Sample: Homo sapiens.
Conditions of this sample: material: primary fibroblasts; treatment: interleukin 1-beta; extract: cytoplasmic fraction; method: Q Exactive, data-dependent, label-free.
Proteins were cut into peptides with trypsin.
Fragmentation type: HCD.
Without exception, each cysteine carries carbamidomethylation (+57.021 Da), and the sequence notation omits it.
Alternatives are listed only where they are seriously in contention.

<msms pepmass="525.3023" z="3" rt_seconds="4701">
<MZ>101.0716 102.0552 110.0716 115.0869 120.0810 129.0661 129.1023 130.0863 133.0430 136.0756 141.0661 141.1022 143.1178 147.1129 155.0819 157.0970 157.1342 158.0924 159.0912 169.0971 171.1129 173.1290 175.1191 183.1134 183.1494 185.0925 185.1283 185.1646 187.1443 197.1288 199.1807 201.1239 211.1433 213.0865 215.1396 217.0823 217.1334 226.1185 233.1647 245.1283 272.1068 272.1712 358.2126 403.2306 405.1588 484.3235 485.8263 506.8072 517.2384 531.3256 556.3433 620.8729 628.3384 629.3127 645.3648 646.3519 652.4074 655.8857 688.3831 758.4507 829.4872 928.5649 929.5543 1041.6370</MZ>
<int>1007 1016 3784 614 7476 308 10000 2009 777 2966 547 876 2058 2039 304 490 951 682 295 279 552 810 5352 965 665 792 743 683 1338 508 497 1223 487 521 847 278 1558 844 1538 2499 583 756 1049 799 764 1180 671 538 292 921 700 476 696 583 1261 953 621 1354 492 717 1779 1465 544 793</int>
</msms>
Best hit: KCPFIVALNKIDR - 0.99
PTMs: only the fixed ones | Calculated monoisotopic mass: 1572.8810 Da | Explained intensity: 31% | Source protein: Eukaryotic translation initiation factor 5B (EIF5B, O60841) | Protein positions: 748-760 | Taxon: Homo sapiens | Order taken from the database: K1-F4, I11-D12
Explained peaks: 175.1191 -> y_1, 403.2306 -> y_3, 531.3256 -> y_4, 645.3648 -> y_5, 758.4507 -> y_6, 829.4872 -> y_7, 928.5649 -> y_8, 1041.6370 -> y_9, 158.0924 -> y_1-NH3, 272.1068 -> b_2-NH3, 629.3127 -> b_5-NH3, 358.2126 -> int(PFI), 405.1588 -> int(CPF), 120.0810 -> imm(F), 133.0430 -> imm(C(cam))